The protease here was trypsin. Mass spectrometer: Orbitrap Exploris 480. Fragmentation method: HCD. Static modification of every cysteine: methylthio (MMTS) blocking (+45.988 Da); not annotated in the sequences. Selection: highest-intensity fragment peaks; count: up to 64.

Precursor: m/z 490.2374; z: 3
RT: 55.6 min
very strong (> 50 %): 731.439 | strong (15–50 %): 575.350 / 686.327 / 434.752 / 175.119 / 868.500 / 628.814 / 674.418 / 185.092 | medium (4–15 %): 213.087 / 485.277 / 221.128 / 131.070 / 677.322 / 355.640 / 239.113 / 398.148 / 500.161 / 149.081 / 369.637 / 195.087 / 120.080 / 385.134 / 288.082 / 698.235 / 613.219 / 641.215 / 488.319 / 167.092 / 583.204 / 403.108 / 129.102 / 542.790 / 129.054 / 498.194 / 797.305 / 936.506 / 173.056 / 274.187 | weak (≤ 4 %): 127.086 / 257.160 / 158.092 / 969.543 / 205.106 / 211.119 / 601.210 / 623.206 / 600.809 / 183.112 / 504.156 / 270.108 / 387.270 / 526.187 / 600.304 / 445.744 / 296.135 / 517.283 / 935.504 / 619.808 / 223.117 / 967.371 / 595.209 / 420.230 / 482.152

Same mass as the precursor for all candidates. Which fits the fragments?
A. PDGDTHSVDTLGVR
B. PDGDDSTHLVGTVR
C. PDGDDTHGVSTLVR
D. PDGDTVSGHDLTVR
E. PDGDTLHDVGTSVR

The answer is C.

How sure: confident, 99%
Fragment annotation: 158.09 (y1-NH3); 167.09 (int(HG-CO)); 173.06 (int(DG)); 175.12 (y1); 185.09 (a2); 195.09 (int(HG)); 211.12 (int(TH-CO)); 213.09 (b2); 239.11 (int(TH)); 257.16 (y2-NH3); 270.11 (b3); 274.19 (y2); 288.08 (int(DGD)); 296.14 (int(THG)); 369.64 (b7^2); 385.13 (b4); 387.27 (y3); 398.15 (b8^2); 403.11 (int(DGDD)); 434.75 (y8^2); 482.15 (b5-H2O); 485.28 (y9^2); 488.32 (y4); 500.16 (b5); 542.79 (y10^2); 575.35 (y5); 583.20 (b6-H2O); 600.30 (y11^2); 600.81 (y11^2 iso1); 601.21 (b6); 619.81 (y12-H2O^2); 628.81 (y12^2); 674.42 (y6); 677.32 (y13-H2O^2); 686.33 (y13^2); 731.44 (y7); 868.50 (y8); 969.54 (y9)